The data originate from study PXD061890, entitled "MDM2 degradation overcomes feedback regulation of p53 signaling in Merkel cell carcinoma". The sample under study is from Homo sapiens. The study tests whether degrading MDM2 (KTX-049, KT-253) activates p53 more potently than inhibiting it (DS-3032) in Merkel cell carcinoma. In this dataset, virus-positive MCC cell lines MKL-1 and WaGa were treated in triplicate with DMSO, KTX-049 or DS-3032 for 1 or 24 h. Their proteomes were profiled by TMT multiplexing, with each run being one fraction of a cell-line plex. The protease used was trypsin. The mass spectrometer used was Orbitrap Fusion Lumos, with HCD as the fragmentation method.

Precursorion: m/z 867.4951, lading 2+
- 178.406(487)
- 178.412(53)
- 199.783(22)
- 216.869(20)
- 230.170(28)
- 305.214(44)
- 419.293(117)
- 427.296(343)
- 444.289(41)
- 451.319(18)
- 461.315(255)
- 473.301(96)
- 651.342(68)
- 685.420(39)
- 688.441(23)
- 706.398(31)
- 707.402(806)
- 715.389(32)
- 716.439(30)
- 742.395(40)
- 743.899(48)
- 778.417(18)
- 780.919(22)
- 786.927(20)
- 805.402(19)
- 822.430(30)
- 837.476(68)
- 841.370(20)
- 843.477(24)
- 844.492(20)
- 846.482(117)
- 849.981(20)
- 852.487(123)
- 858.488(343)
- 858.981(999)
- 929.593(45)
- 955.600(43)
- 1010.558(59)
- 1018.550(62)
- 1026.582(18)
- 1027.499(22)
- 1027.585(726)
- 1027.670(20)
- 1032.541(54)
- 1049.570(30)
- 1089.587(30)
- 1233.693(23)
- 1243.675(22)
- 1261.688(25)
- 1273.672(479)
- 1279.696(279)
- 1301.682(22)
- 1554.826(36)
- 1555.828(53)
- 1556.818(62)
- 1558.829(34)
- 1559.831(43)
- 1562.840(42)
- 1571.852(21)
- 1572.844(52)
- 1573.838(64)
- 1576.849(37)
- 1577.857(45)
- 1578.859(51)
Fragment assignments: [(451.319, "y1+ +K[+304.2071]"), (685.420, "y3+ +FS"), (822.430, "y4+ +D[+21.9819]"), (1018.550, "y6+ +PV"), (1089.587, "y7+ +A"), (1273.672, "y9+ +PS"), (461.315, "b1+ +[+304.2071]-R"), (716.439, "b4+ +PSA"), (1049.570, "b7+ +PVD[+21.9819]"), (805.402, "y4-NH3+"), (1032.541, "b7-NH3+"), (688.441, "a4+"), (858.488, "precursor-H2O++"), (858.981, "precursor-NH3++"), (305.214, "tag ion")]
Candidates:
* [+304.2071]-RPSAPVDFSK[+304.2071] plus a sodium ion in place of a proton (+21.982 Da), site not determined, 90%
Organism: Homo sapiens